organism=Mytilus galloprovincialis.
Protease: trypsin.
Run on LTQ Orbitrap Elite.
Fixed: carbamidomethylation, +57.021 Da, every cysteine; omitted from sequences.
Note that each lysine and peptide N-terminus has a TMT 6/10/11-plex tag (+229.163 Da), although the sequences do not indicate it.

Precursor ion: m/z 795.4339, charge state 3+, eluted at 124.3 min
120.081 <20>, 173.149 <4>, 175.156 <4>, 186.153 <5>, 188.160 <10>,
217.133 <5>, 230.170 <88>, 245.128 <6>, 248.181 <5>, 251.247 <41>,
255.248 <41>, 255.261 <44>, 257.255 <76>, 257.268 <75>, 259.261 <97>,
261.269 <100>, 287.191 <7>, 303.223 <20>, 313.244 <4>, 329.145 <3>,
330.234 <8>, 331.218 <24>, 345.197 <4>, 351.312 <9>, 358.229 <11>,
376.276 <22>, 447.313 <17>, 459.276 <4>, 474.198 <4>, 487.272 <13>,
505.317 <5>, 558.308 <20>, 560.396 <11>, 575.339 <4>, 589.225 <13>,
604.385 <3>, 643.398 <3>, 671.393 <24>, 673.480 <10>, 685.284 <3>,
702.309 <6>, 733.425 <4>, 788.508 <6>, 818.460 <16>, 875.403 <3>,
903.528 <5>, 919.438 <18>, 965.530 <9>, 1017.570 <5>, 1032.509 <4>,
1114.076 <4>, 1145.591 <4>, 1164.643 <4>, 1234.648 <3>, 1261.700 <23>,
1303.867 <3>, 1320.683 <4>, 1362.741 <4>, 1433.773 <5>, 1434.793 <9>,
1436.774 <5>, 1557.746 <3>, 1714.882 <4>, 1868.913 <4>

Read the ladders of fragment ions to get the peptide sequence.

Given a precursor m/z of 795.4339 and a charge of 3+, the neutral mass equals 2383.280 Da.

y series read C-terminus first; origin at water plus a proton (19.018):
y1 376.276: +357.258 = K(+229.16)
y2 505.317: +129.041 = E
y3 604.385: +99.068 = V
y4 733.425: +129.040 = E
y(n) 1320.683: +587.258 = an unassigned stretch
Beyond the last y ion, up to the whole peptide (MH+): 1063.60 = an unassigned stretch

Here is the b series, read from the N-terminus and starting from a proton (1.007):
b1 358.229: +357.222 = Q with the terminal +229.16
b2 487.272: +129.043 = E
b3 558.308: +71.036 = A
b4 671.393: +113.085 = L/I
b5 818.460: +147.067 = F
b6 965.530: +147.070 = F

The complement of y 1320.683 lies 99.08 from b 965.530: V

The steps fix QEALFFV(587.258 Da)EVEK, where a mass stands for residues that they leave open. Mass does not tell L from I, so L stands for either.

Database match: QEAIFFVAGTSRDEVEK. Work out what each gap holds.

AGTSRD accounts for the 587.258 gap (calc. 587.266).
The peptide's calculated mass is 2383.279 Da.

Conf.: firm, 99%
Fragment matches: 120.08 -> imm(F), 230.17 -> cleaved tag, 330.23 -> a1, 358.23 -> b1, 376.28 -> y1, 459.28 -> a2, 487.27 -> b2, 505.32 -> y2, 558.31 -> b3, 604.39 -> y3, 643.40 -> a4, 671.39 -> b4, 733.43 -> y4, 818.46 -> b5, 965.53 -> b6, 1320.68 -> y10